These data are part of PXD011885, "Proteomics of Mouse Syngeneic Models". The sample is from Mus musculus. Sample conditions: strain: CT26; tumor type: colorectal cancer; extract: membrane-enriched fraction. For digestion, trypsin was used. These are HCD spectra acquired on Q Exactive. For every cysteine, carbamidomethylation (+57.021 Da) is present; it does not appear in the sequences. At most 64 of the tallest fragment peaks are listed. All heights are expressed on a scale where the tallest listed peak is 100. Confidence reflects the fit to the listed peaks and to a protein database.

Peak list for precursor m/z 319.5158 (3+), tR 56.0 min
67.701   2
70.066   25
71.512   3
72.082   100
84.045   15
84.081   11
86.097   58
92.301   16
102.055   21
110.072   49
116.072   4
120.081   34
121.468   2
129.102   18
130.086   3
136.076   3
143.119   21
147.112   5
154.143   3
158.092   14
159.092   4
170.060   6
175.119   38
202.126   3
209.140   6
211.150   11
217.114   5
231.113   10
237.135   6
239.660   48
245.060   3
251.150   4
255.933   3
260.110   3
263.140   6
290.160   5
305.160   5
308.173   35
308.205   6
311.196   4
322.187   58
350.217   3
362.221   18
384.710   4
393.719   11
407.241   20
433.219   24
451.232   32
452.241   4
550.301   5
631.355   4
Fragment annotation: 175.119 (y1 +R); 322.187 (y2 +F); 451.232 (y3 +E); 550.301 (y4 +V); 393.719 (y6^2+ +HV); 308.173 (b3 +GLH); 407.241 (b4 +V); 158.092 (y1-NH3); 305.160 (y2-NH3); 433.219 (y3-H2O); 217.114 (y3-H2O^2+); 631.355 (y5-H2O); 384.710 (y6-H2O^2+); 290.160 (b3-H2O); 143.119 (a2); 209.140 (internal HV-CO); 237.135 (internal HV); 251.150 (internal LH); 72.082 (imm. V); 84.045 (imm. E-H2O); 86.097 (imm. L/I); 102.055 (imm. E); 110.072 (imm. H); 120.081 (imm. F)
Top hit: GLHVVEFR, near certain
Calculated mass: 955.5240 Da
Precursor error: +1.7 ppm
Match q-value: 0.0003
Source protein: Small ribosomal subunit protein uS5m (Mrps5, Q99N87)
Position in protein: 369-376
Order not fixed by the main ion series: G1-L2